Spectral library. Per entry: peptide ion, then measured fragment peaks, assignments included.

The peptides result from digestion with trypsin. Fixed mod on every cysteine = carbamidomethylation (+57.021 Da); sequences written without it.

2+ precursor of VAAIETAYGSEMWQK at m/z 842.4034
120.081 / 20
129.102 / 49 y(1)-H2O
136.076 / 46 Imm-Y
143.118 / 14 a(2)
147.113 / 30 y(1)
157.133 / 19
171.113 / 40 b(2)
175.119 / 26
185.128 / 18
201.123 / 17
242.114 / 20
242.150 / 59 b(3)
261.156 / 48
274.187 / 15
341.182 / 25
374.240 / 30
412.219 / 19
413.240 / 29
461.252 / 18 y(3)
526.323 / 20
784.470 / 29
806.374 / 21
833.412 / 19
834.452 / 21
865.381 / 31 y(7)
963.493 / 18
984.590 / 19
992.522 / 22
1028.448 / 30 y(8)
1029.434 / 14
1091.572 / 20
1092.555 / 19
1099.483 / 19 y(9)
1200.535 / 28 y(10)
1253.720 / 100
1255.683 / 22
1324.750 / 20
1329.578 / 27 y(11)
1513.698 / 15 y(13)
1514.690 / 17 y(13) isotope
Posterior probability: 0.99

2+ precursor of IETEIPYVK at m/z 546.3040
84.045 / 6 Imm-E-H2O
84.081 / 10 Imm-K-NH3
86.097 / 100 Imm-L/I
87.056 / 4
101.071 / 5
102.055 / 8 Imm-E
104.053 / 5
110.072 / 6
120.081 / 23
129.102 / 24 y(1)-H2O
130.086 / 7 y(1)-NH3
136.076 / 20 Imm-Y
143.118 / 4
147.113 / 13 y(1)
157.133 / 4
159.091 / 4
173.092 / 3
173.128 / 6
175.119 / 7
185.128 / 3
185.164 / 5
187.144 / 14
197.128 / 5
199.181 / 9
201.123 / 5
215.139 / 42 a(2)
231.097 / 6 internal ET
243.133 / 26 b(2)
246.181 / 6 y(2)
261.124 / 5 internal PY
344.181 / 4 b(3)
360.190 / 6 internal PYV
506.297 / 38 y(4)
619.384 / 7 y(5)
748.415 / 5
849.471 / 25 y(7)
864.406 / 4
876.418 / 5
960.485 / 4
978.510 / 6 y(8)
Posterior probability: 0.99